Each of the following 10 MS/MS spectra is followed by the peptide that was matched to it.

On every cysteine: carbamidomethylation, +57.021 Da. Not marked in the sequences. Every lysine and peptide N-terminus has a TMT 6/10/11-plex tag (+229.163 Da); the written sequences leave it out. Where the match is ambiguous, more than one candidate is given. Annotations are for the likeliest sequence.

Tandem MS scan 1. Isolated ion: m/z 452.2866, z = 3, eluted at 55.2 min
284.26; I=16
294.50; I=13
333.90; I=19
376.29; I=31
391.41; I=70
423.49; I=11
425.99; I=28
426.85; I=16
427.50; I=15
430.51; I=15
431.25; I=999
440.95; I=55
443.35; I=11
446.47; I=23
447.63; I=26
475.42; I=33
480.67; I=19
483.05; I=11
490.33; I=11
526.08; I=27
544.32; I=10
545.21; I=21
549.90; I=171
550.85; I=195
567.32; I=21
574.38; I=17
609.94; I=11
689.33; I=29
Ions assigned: y1 +K 376.29, y2 +V 475.42, y4 +DV 689.33, b3 +LSH 567.32, b5++ +VD 391.41, b6++ +V 440.95, precursor-H2O+++ 446.47
Likeliest peptide: LSHVDVVK
Conf.: probable, 90%
Also possible: none close
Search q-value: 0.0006

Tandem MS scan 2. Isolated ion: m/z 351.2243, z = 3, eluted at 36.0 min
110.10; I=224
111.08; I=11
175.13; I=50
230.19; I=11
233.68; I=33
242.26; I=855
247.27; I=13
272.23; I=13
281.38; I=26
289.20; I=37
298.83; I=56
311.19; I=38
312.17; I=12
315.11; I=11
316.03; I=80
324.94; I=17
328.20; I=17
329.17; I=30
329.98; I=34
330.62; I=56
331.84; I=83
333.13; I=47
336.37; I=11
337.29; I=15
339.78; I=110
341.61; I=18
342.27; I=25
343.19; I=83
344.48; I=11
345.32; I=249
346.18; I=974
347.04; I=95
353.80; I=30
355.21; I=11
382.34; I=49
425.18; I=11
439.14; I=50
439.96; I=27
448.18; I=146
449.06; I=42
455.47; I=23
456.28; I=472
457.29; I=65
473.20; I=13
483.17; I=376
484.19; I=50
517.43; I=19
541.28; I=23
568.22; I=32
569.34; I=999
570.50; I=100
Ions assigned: y1 +R 175.13, y2 +N 289.20, y3 +G 346.18, y4 +H 483.17, y4++ 242.26, y5++ +L 298.83, b1 +L 343.19, b2 +L 456.28, b3 +L 569.34, b4++ +H 353.80, b5++ +G 382.34, Imm-H 110.10, b2 iso1 457.29, y4 iso1 484.19, b3 iso1 570.50
Likeliest peptide: LLLHGNR
Conf.: secure, 99%
Also possible: none close
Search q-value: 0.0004

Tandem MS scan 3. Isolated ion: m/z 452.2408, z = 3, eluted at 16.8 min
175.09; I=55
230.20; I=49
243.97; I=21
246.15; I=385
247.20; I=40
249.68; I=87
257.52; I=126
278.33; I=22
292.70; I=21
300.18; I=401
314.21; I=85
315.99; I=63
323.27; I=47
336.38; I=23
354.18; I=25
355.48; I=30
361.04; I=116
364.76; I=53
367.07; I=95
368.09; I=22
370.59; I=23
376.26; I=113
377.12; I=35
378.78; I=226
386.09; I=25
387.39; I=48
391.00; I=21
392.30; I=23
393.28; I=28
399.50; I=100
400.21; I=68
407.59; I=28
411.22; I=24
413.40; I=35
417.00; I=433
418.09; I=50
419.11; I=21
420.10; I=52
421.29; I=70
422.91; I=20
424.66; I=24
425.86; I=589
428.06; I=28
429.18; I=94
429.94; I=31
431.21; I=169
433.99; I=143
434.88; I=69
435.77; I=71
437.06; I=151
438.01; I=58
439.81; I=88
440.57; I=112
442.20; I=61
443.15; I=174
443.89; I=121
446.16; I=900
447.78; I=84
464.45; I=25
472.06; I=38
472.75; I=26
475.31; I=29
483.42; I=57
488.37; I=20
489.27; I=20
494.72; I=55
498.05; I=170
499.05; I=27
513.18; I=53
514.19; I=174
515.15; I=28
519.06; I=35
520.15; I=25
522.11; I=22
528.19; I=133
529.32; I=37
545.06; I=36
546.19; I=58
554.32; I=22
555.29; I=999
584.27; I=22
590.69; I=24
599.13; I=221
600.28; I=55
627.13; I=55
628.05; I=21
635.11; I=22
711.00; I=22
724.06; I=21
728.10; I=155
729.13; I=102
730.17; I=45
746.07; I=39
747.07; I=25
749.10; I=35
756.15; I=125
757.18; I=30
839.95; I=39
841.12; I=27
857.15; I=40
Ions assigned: y2 +AR 246.15, y3 +D 361.04, y4 +H 498.05, y4++ 249.68, y5 +T 599.13, y5++ 300.18, y6 +E 728.10, b1 +H 367.07, b2 +F 514.19, b2++ 257.52, b3++ +L 314.21, b4 +E 756.15, b4++ 378.78, b5++ +T 429.18, b7++ +HD 555.29, precursor-H2O+++ 446.16, b1 iso1 368.09, y4 iso1 499.05, b2 iso1 515.15, y5 iso1 600.28, b4 iso1 757.18
Likeliest peptide: HFLETHDAR
Conf.: secure, 99%
Also possible: none close
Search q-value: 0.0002

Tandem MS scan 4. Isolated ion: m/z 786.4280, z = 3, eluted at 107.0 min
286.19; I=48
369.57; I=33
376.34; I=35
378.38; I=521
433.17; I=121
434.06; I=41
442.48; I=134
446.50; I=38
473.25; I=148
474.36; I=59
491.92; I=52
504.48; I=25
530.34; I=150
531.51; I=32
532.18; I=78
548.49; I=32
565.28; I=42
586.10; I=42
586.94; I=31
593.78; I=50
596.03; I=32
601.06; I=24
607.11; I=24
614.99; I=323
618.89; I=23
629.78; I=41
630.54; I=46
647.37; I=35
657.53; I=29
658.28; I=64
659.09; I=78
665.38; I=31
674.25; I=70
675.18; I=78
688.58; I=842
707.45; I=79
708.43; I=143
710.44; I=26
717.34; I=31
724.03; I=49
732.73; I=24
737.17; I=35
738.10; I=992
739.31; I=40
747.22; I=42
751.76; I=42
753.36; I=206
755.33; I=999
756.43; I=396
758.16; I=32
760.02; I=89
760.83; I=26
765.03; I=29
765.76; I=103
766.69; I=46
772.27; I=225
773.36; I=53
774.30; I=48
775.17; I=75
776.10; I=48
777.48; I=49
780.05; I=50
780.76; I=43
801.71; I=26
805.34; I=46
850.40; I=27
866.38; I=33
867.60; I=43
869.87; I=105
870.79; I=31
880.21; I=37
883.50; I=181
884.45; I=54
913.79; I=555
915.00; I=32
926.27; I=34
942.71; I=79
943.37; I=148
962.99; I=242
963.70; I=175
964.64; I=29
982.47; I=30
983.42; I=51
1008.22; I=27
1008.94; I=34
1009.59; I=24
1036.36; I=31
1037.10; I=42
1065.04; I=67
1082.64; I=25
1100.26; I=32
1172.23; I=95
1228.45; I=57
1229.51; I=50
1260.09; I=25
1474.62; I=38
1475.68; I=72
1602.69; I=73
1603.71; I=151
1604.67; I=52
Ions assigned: y1 +K 376.34, y2 +P 473.25, y3 +G 530.34, y4 +Q 658.28, y5 +P 755.33, y5++ 378.38, y6 +Q 883.50, y6++ 442.48, y8++ +FV 565.28, y9++ +G 593.78, y13++ 913.79, b4 717.34, b8 1228.45, b8++ 614.99, b9++ +F 688.58, b10 +V 1474.62, b10++ 738.10, b11 +Q 1602.69, b14++ +PQG 943.37, y2 iso1 474.36, y3 iso1 531.51, y5 iso1 756.43, y6 iso1 884.45, b8 iso1 1229.51
Likeliest peptide: VTTWYQYGFVQPQGPK
Conf.: secure, 99%
Also possible: none close
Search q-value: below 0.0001

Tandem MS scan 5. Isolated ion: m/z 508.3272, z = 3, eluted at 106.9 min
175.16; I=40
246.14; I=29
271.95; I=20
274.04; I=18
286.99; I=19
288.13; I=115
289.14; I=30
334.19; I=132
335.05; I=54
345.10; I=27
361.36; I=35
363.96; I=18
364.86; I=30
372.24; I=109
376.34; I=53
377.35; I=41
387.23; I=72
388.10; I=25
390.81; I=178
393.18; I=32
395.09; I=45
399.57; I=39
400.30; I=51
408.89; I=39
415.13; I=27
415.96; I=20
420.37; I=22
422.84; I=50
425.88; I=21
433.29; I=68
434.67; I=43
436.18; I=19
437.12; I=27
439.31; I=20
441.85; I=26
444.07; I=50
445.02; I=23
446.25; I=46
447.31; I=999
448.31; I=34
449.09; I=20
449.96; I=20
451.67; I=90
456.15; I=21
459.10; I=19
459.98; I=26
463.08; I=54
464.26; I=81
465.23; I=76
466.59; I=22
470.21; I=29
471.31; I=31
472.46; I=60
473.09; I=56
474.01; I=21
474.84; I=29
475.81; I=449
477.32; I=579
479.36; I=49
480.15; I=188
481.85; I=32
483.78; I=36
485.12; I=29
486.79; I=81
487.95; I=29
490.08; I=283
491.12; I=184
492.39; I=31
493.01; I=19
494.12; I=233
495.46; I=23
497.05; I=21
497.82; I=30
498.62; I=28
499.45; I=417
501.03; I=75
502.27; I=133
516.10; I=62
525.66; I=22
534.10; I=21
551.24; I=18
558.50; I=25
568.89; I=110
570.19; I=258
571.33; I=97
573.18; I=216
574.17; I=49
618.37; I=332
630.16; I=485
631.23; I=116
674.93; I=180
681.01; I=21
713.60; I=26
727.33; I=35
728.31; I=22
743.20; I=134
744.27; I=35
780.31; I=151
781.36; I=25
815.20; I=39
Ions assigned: y2 +LR 288.13, y4 +WV 573.18, y5 +G 630.16, y6 +I 743.20, y6++ 372.24, y8++ +PL 477.32, b4 570.19, b5++ +P 334.19, b6 +L 780.31, b6++ 390.81, b7++ +I 447.31, b8++ +G 475.81, b9++ +W 568.89, b10++ +V 618.37, b11++ +L 674.93, precursor-H2O+++ 502.27, b4 iso1 571.33, y4 iso1 574.17, y5 iso1 631.23, y6 iso1 744.27, b6 iso1 781.36
Likeliest peptide: LAGVPLIGWVLR
Conf.: secure, 99%
Also possible: none close
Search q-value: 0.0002

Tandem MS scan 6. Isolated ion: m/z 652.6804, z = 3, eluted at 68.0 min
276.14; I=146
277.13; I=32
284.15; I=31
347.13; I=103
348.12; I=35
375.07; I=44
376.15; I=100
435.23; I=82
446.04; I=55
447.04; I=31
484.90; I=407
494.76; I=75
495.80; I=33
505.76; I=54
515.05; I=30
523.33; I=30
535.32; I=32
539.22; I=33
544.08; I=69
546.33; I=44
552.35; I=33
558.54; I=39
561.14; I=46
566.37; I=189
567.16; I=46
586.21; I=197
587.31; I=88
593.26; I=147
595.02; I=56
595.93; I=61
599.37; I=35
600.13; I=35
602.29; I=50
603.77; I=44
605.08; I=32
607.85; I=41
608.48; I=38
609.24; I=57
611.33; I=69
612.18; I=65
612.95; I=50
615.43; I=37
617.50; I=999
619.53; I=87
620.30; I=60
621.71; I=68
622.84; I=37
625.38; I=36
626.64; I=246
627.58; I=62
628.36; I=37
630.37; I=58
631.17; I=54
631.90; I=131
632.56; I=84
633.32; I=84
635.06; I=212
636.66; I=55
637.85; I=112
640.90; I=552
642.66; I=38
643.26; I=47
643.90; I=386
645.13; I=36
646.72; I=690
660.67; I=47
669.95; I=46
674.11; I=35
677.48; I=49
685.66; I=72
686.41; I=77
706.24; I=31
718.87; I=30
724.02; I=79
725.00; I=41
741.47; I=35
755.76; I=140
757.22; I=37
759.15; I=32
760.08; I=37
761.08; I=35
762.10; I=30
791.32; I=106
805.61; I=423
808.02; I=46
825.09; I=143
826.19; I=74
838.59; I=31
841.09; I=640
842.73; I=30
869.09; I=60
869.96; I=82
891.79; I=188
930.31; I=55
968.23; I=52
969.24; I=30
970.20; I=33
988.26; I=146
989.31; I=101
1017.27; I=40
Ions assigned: y2 +TR 276.14, y3 +A 347.13, y4 +V 446.04, y5 +Y 609.24, y7 +TD 825.09, y8 +Y 988.26, b4 586.21, b7++ +PGE 435.23, b8++ +V 484.90, b9++ +Y 566.37, b12++ +TDY 755.76, b13++ +V 805.61, b14++ +A 841.09, b15++ +T 891.79, precursor-H2O+++ 646.72, b4 iso1 587.31, y7 iso1 826.19, y8 iso1 989.31
Likeliest peptide: TLAAPGEVYTDYVATR
Conf.: secure, 99%
Also possible: none close
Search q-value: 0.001

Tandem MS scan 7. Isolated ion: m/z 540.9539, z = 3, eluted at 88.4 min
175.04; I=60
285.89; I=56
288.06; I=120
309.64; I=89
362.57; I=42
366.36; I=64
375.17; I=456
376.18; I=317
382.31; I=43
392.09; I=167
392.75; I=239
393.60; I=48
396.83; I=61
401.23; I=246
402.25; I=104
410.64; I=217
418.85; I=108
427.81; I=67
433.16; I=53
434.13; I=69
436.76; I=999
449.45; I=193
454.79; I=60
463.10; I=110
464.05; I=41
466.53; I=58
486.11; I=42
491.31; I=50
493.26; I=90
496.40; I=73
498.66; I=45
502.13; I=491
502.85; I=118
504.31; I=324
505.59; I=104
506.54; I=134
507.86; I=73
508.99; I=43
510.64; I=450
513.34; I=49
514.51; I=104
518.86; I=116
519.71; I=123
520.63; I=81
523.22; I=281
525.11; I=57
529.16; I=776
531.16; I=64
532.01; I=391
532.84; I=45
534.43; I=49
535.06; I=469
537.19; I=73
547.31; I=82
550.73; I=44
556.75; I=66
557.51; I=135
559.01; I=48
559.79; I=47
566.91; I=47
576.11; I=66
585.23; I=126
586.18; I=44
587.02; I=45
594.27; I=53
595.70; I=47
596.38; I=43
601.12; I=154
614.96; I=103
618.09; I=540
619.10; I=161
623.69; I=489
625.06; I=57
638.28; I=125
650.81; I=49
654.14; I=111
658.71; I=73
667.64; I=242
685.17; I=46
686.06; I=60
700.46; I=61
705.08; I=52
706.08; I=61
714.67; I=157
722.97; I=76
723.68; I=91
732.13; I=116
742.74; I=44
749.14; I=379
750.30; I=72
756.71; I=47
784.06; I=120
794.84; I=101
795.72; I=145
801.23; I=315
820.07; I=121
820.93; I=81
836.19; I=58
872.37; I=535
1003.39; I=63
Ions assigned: y1 +R 175.04, y2 +L 288.06, y4 +ES 504.31, y5 +N 618.09, y5++ 309.64, y6 +M 749.14, y7 +A 820.07, y7++ 410.64, y9++ +SE 518.86, b3 +LLE 585.23, b5 +SE 801.23, b6 +A 872.37, b6++ 436.76, b7 +M 1003.39, b7++ 502.13, b9++ +NE 623.69, b10++ +S 667.64, b11++ +L 723.68, y4-H2O 486.11, y5-NH3 601.12, b7-H2O++ 493.26, b11-H2O++ 714.67, y3 or y6++ 375.17, precursor-H2O+++ 535.06, b3 iso1 586.18, y5 iso1 619.10, y6 iso1 750.30, y7 iso1 820.93
Likeliest peptide: LLESEAMNESLR
Conf.: secure, 99%
Also possible: none close
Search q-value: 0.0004

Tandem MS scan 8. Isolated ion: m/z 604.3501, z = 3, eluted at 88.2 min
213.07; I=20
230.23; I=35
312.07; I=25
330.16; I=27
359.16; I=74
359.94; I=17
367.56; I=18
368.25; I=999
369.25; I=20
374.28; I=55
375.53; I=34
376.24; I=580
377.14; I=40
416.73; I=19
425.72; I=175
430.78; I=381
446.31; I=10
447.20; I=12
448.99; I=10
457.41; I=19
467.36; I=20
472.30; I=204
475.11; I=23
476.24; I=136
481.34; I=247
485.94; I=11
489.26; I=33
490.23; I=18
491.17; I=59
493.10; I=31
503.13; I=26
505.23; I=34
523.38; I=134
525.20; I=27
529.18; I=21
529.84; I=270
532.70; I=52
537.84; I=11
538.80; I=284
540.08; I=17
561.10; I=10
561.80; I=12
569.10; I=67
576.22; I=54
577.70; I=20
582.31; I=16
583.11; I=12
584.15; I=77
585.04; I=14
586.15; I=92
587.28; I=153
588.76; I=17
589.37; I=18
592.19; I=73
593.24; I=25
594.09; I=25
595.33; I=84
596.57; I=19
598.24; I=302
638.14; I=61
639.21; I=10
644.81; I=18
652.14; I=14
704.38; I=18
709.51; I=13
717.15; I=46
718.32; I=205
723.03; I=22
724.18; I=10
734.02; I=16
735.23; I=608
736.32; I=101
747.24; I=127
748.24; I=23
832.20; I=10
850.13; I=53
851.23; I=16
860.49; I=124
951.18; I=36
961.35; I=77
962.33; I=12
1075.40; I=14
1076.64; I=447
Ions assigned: y1 +K 376.24, y2 +F 523.38, y3 +D 638.14, y4 +P 735.23, y4++ 368.25, y5++ +D 425.72, y6++ +T 476.24, y7++ +L 532.70, b3 +IQI 584.15, b4 +Y 747.24, b5 +L 860.49, b5++ 430.78, b6 +T 961.35, b6++ 481.34, b7 +D 1076.64, b7++ 538.80, b8++ +P 587.28, y2-H2O 505.23, b6-H2O++ 472.30, b7-H2O++ 529.84, b10++ or y4-NH3 718.32, precursor-H2O+++ 598.24, y1 iso1 377.14, b3 iso1 585.04, y3 iso1 639.21, y4 iso1 736.32, b4 iso1 748.24, b6 iso1 962.33
Likeliest peptide: IQIYLTDPDFK
Conf.: secure, 99%
Also possible: none close
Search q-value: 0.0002

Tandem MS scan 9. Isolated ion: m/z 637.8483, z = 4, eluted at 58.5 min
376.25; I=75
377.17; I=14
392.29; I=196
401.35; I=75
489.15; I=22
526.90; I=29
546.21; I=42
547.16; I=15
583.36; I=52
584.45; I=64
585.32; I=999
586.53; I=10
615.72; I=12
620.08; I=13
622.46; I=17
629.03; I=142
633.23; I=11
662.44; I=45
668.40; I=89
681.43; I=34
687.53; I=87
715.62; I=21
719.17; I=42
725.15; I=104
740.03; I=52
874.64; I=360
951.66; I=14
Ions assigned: y1 +K 376.25, y2 +I 489.15, y3 +G 546.21, y6++ +PGT 401.35, b10++ 740.03, b13++ +PGD 874.64, b13+++ 583.36, b16+++ +PGT 668.40, b17+++ +G 687.53, y6-H2O++ 392.29, y9-H2O++ 526.90, b18+++ or y18-H2O+++ 725.15, y1 iso1 377.17, y3 iso1 547.16
Likeliest peptide: QVFPLFHHQDPGDPGTGIK
Conf.: probable, 90%
Also possible: none close
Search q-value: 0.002

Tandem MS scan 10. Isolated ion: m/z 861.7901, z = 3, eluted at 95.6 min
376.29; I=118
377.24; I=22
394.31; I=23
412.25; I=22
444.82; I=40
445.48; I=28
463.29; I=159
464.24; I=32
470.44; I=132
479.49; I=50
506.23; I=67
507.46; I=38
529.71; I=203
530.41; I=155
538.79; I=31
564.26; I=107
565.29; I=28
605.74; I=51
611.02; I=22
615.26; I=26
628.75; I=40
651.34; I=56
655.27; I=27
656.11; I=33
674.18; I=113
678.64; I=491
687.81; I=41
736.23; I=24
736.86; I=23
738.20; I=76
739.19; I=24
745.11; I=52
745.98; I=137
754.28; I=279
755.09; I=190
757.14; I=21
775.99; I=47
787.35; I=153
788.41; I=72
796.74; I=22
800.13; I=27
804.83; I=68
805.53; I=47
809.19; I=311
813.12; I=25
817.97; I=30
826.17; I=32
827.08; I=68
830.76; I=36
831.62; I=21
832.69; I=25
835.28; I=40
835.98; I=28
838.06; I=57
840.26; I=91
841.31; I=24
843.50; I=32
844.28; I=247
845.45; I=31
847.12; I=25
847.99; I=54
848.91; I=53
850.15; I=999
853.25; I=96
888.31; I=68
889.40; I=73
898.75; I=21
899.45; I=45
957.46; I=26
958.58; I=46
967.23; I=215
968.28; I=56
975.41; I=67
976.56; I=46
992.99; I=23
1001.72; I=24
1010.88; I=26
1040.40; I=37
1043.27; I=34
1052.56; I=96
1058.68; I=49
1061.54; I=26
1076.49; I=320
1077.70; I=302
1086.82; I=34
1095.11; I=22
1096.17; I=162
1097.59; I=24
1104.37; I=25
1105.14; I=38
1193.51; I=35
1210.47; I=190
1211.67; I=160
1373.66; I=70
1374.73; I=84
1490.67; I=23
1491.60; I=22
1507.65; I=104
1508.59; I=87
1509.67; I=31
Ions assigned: y1 +K 376.29, y2 +S 463.29, y3 +T 564.26, y4 +S 651.34, y5 +S 738.20, y6 +D 853.25, y9 +NEN 1210.47, y10++ +V 655.27, y12 +PT 1507.65, y12++ 754.28, y13++ +T 804.83, b2 +YL 506.23, b4 +PA 674.18, b5 +I 787.35, b6 +T 888.31, b7 +S 975.41, b8 +T 1076.49, b11 +PTV 1373.66, b13++ +NE 809.19, y6-H2O 835.28, b7-H2O 957.46, b11-H2O++ 678.64, y7 or b16++ 967.23, y19++ or y8 1096.17, y1 iso1 377.24, y2 iso1 464.24, y3 iso1 565.29, y5 iso1 739.19, b5 iso1 788.41, b7 iso1 976.56, y9 iso1 1211.67, y12 iso1 1508.59
Likeliest peptide: YLPAITSTPTVNENDSSTSK
Conf.: secure, 99%
Also possible: none close
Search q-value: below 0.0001

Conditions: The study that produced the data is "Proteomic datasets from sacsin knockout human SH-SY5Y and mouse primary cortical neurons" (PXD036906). The sample analysed here came from Mus musculus. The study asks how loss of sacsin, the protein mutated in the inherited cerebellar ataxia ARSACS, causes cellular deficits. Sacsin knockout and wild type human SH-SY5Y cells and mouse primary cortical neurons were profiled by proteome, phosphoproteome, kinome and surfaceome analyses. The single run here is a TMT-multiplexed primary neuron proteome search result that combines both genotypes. Digested with trypsin. For these spectra the fragmentation method was CID. Expect fragment mass errors of up to 0.5 m/z.